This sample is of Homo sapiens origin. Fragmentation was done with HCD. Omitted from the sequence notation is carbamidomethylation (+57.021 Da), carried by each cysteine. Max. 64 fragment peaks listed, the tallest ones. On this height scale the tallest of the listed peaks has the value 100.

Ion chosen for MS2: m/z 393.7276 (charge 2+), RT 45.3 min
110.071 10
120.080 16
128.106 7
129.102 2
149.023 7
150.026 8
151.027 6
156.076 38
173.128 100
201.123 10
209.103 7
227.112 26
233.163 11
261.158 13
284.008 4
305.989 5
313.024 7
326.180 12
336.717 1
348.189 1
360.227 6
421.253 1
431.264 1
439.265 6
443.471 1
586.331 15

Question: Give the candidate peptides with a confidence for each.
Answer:
1) SIFLVAH, probability 95%

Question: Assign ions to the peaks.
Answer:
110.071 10 immonium H
120.080 16 immonium F
128.106 7 unknown
129.102 2 unknown
149.023 7 unknown
150.026 8 unknown
151.027 6 unknown
156.076 38 y1+
173.128 100 a2+
201.123 10 b2+
209.103 7 y2-H2O+
227.112 26 y2+
233.163 11 internal IF-CO
261.158 13 internal IF
284.008 4 unknown
305.989 5 unknown
313.024 7 unknown
326.180 12 y3+
336.717 1 unknown
348.189 1 b3+
360.227 6 internal FLV
421.253 1 y4-H2O+
431.264 1 internal FLVA
439.265 6 y4+
443.471 1 unknown
586.331 15 y5+

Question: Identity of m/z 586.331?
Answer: The m/z 586.331 peak is y5+, meaning the last 5 residues (FLVAH), charge 1+.